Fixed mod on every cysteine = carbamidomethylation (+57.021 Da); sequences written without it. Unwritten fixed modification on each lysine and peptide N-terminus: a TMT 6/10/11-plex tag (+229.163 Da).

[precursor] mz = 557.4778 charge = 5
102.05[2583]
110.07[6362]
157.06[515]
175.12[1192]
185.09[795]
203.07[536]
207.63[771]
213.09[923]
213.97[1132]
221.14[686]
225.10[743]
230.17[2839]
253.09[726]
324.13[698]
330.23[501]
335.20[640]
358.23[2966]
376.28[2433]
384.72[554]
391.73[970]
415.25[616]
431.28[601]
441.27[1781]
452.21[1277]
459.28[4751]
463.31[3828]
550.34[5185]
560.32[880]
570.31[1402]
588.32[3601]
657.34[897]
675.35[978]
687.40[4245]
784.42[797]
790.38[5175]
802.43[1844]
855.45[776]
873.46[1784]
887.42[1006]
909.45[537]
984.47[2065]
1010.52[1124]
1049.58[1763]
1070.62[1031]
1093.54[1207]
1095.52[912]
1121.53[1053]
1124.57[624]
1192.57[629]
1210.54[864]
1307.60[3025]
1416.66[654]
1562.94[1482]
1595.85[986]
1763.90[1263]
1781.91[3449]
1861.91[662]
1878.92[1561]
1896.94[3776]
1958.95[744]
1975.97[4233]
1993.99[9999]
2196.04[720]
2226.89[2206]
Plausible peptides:
1. QTESDPDADRTTLNHADHSSK (99%)
Precursor mass error: +0.1 ppm
Bonds covered: 16 of 20
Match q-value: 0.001
Protein's organism: Homo sapiens
Stretches of unproven order: A8-D9, R10-L13
Explained peaks:
immonium E 102.05
immonium H 110.07
int DP-CO 185.09
int SD 203.07
int DP 213.09
int HS 225.10
tag ion 230.17
int DH 253.09
int HAD 324.13
a1 330.23
y4-H2O^2 335.20
b1 358.23
y1 376.28
a2 431.28
b2-H2O 441.27
b2 459.28
y2 463.31
y3 550.34
a3 560.32
b3-H2O 570.31
b3 588.32
b4-H2O 657.34
b4 675.35
y4 687.40
y5-H2O 784.42
b5 790.38
y5 802.43
y6-H2O 855.45
y6 873.46
y7 1010.52
y8 1124.57
y12 1595.85
y14-H2O 1763.90
y14 1781.91
y15-H2O 1878.92
y15 1896.94
y16-H2O 1975.97
y16 1993.99
y18 2196.04

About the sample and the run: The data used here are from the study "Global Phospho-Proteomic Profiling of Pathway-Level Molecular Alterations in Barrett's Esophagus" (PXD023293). The biological source of the sample is Homo sapiens. Sample conditions: material: esophageal biopsy; multiplexed: Barrett's esophagus, paired adjacent normal and non-Barrett's control biopsies. The proteins had been digested by trypsin. Instrument | Q Exactive HF-X. These are deconvoluted peaks, so an ion of higher charge, the precursor included, can appear at its 1+ m/z.